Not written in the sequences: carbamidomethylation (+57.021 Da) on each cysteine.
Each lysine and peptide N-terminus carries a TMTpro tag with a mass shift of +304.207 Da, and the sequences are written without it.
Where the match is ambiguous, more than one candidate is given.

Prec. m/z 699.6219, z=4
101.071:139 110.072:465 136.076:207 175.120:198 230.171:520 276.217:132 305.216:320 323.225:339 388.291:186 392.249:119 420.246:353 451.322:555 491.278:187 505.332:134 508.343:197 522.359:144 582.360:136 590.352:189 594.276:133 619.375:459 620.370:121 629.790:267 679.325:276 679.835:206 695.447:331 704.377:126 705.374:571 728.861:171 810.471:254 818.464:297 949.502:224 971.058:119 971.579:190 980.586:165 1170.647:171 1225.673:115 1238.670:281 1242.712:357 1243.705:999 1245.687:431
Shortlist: {"DGSHHYEGAVVILDAGAQYGK": "90%"}
PTMs: only the fixed ones; Monoisotopic mass: 2794.4535 Da; Precursor error: +1.8 ppm; Matched intensity: 31%; Source protein: GMP synthase [glutamine-hydrolyzing] (Gmps, Q3THK7); Taxon: Mus musculus
Fragment ions:
101.071 → immonium Q
110.072 → immonium H
136.076 → immonium Y
305.216 → whole tag
392.249 → a1
420.246 → b1
451.322 → y1
491.278 → y7-NH3(2+)
508.343 → y2
594.276 → b8(2+)
629.790 → b9(2+)
679.325 → b10(2+)
728.861 → b11(2+)

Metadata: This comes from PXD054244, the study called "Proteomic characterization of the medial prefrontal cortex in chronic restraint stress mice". Sample from Mus musculus. Experimental condition: material: medial prefrontal cortex. Cleavage enzyme: trypsin. The measurements were made on Orbitrap Fusion Lumos.